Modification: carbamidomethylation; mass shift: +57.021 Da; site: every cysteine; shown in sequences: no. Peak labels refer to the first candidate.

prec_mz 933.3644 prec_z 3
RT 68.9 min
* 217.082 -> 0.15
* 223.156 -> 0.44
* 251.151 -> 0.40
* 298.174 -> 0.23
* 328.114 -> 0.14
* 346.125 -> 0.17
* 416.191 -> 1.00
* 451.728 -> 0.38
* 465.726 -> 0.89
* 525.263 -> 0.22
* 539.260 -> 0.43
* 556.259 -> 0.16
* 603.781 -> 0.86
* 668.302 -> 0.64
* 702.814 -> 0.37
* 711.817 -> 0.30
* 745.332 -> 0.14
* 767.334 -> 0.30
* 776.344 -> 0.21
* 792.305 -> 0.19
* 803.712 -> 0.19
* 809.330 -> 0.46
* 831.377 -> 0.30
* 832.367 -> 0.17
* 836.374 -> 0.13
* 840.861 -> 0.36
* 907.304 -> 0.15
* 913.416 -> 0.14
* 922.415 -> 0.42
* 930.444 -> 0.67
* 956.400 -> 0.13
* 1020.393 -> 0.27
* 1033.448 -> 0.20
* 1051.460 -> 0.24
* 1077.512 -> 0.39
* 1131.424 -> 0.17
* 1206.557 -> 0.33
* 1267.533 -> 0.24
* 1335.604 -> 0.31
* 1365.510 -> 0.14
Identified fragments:
  298.174 y2
  556.259 y4
  251.151 b2
  831.377 b7
  416.191 b7 2+
  930.444 b8
  465.726 b8 2+
  1077.512 b9
  539.260 b9 2+
  1206.557 b10
  603.781 b10 2+
  1335.604 b11
  668.302 b11 2+
  711.817 b12 2+
  776.344 b13 2+
  840.861 b14 2+
  907.304 y7-H3PO4
  1020.393 y8-H3PO4
  1365.510 y11-H3PO4
  913.416 b8-NH3
  702.814 b12-H2O 2+
  767.334 b13-H2O 2+
  223.156 a2
  217.082 internal ES
  328.114 internal EES-H2O
  346.125 internal EES
First choice: HIVNHDDVFEESEELS[Phospho]S[Phospho]DEEM[Oxidation]K[Label:2H(4)] - very strong, 99%
Modified residues: phosphorylation on S16, phosphorylation on S17, oxidation on M21 and a SILAC label on K22; Calculated monoisotopic mass: 2797.0653 Da; Mass error: +2.2 ppm; Matched intensity: 75%; Bonds covered: 11 of 21; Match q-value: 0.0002; Precursor neutral mass: 2797.071 Da; Order not shown by the fragments: H1-I2, V3-D7, L15-D18, M21-K22

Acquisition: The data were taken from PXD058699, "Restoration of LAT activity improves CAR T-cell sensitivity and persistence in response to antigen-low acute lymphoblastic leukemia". The sample under study is from Homo sapiens. Sample details: strain: Jurkat (CD22BBz CAR clone) co-incubated with NALM6; material: cells; time: 15 min co-incubation; extract: phosphopeptides (TiO2 and Fe-NTA enrichment); fraction: high pH fraction 6. Protein cleavage by trypsin. Spectra from Q Exactive HF-X, fragmentation method HCD.